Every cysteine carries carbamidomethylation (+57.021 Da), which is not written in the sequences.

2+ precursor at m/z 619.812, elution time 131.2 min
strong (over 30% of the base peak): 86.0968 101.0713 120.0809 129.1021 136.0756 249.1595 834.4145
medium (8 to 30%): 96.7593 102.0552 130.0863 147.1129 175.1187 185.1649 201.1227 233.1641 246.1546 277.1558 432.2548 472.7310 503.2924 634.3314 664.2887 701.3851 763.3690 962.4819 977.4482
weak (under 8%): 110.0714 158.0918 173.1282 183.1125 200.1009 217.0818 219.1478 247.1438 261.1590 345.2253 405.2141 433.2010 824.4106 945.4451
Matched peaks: [(86.0968, "imm L/I"), (101.0713, "imm Q"), (102.0552, "imm E"), (136.0756, "imm Y"), (158.0918, "y1-NH3"), (175.1187, "y1"), (200.1009, "int QA"), (249.1595, "a2"), (277.1558, "b2"), (345.2253, "y3"), (405.2141, "b3"), (432.2548, "y4"), (472.7310, "y9-H2O 2+"), (503.2924, "y5"), (634.3314, "y6"), (763.3690, "y7"), (834.4145, "y8"), (945.4451, "y9-NH3"), (962.4819, "y9")]
Match: YLQAEMASGIR
Reliability: 99%
Alternatives: none in contention
Modified residues: none | Molecular formula: C53H87N15O17S | Bonds covered: 8 of 10 | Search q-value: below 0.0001 | Neutral mass: 1237.609 Da | Stretches of unproven order: Y1-L2, G9-I10

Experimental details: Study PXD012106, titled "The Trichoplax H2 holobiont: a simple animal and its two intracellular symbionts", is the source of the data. The sample is from Trichoplax sp. H2. Experimental condition: material: whole animals. The digestion used trypsin. Fragmentation: HCD; instrument: Q Exactive.